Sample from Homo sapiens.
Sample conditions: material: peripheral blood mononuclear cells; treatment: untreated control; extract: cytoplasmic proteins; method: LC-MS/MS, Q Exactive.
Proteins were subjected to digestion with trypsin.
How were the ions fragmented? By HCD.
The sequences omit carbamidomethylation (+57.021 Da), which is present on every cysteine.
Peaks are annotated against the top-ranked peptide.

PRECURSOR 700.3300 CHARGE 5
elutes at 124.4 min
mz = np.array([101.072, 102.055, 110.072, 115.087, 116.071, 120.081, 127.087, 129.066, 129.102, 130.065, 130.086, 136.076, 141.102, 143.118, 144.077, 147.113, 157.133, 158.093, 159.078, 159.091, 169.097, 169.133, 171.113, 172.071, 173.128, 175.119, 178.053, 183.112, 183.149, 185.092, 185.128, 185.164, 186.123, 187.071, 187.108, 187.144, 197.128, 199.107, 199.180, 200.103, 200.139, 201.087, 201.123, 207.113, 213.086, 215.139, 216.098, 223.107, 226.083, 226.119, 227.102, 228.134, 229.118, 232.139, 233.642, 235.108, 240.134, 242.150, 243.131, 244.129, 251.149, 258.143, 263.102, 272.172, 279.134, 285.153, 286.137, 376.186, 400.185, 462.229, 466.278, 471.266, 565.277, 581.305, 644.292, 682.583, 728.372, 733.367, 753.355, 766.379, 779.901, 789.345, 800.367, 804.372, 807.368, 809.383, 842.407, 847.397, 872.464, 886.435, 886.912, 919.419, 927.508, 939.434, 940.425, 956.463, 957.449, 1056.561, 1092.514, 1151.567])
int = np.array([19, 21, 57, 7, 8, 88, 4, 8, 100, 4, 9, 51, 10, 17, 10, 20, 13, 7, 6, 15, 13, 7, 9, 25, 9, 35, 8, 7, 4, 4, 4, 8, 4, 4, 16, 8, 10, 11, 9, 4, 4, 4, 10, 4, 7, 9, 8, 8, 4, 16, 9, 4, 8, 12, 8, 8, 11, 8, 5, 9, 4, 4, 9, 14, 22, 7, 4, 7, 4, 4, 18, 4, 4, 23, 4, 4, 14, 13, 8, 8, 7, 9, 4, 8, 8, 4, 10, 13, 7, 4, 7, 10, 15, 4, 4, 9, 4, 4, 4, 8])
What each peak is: [(175.119, "y1"), (466.278, "y3"), (233.642, "y3^2"), (581.305, "y4"), (728.372, "y5"), (842.407, "y6"), (956.463, "y7"), (172.071, "b2"), (285.153, "b3"), (400.185, "b4"), (158.093, "y1-NH3"), (939.434, "y7-NH3"), (144.077, "a2"), (286.137, "internal GID"), (101.072, "Imm-Q"), (110.072, "Imm-H"), (120.081, "Imm-F"), (136.076, "Imm-Y"), (159.091, "Imm-W")]
Plausible peptides:
#1 NGIDVDKWDYFARDCHHLGIQNNFDYKR with an M+1 precursor - fair, 75%
#2 NGIDVDKWDYFARDCHHLGIQ[Deamidated]NNFDYKR - speculative, 5%
#3 anything else - speculative, 20%
The extra dalton could be deamidation or an isotope peak.
Precursor neutral mass: 3496.614 Da (M+1 peak)